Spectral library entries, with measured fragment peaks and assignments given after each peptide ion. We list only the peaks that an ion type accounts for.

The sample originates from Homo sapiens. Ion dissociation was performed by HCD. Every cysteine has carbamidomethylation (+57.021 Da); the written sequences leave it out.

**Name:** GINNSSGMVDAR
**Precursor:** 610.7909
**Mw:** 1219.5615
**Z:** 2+
246.156; 73 <y2> / 361.183; 20 <y3> / 460.247; 17 <y4> / 591.292; 15 <y5> /
601.785; 6 <precursor-H2O++> / 602.281; 6 <precursor-H2O++ isotope> / 648.312; 67 <y6> / 735.344; 100 <y7> /
804.364; 7 <y8-H2O> / 822.378; 75 <y8> / 1033.437; 26 <y10-NH3> / 1050.456; 34 <y10>
Certainty: 99%

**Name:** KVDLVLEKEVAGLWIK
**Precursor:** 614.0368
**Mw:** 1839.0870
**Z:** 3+
129.102; 100 <y1-H2O> / 130.086; 13 <y1-NH3> / 147.112; 21 <y1> / 159.091; 34 <imm(W)> /
228.133; 4 <internal VAG> / 228.170; 4 <b2> / 260.196; 13 <y2> / 328.185; 14 <internal VDL> /
343.194; 4 <b3> / 357.189; 3 <internal GLW> / 428.228; 4 <internal AGLW> / 439.254; 3 <b4-NH3> /
441.267; 4 <internal DLVL> / 446.274; 11 <y3> / 456.279; 3 <b4> / 513.312; 6 <y9-H2O++> /
519.297; 3 <b9-NH3++> / 522.315; 4 <y9++> / 527.807; 4 <b9++> / 538.322; 4 <b5-NH3> /
555.348; 9 <b5> / 608.359; 3 <precursor-NH3+++> / 616.379; 10 <y5> / 643.378; 3 <y11++> /
668.435; 6 <b6> / 683.910; 3 <y12-H2O++> / 687.416; 19 <y6> / 786.484; 13 <y7> /
797.479; 7 <b7> / 806.964; 7 <y14++> / 856.502; 4 <y15++> / 915.527; 13 <y8> /
1043.623; 6 <y9> / 1172.668; 5 <y10>
Certainty: 99%